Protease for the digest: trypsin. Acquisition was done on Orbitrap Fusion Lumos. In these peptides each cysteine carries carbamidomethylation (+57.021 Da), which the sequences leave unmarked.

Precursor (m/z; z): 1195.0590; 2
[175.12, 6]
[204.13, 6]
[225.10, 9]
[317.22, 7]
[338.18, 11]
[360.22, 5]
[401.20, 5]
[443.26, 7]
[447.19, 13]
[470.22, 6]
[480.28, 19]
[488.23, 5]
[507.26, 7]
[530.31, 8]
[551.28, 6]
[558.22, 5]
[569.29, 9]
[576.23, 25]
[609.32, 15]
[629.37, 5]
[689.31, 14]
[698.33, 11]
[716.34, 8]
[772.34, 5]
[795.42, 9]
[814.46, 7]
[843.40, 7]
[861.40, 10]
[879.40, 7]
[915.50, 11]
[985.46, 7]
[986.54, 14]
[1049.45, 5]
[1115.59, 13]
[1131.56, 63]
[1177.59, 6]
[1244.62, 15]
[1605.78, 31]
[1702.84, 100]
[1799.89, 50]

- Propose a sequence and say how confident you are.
  LSNCDPPPTYEEATGQVNLQR (firm, 99%)

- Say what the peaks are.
    1702.84 y15
  1799.89 y16
  1605.78 y14
  1244.62 y11
  986.54 y9
  1115.59 y10
  915.50 y8
  530.31 y4
  843.40 y15-NH3^2
  814.46 y7
  175.12 y1
  629.37 y5

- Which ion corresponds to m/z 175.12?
  The signal at m/z 175.12 corresponds to y1, namely the last residue (R), charge 1+.

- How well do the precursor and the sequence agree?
  The error is +0.8 ppm relative to the theoretical m/z of 1195.0581.

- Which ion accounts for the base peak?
  The signal at m/z 1702.84 is annotated y15: the last 15 residues (PPTYEEATGQVNLQR), charge 1+.

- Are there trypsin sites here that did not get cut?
  There are none.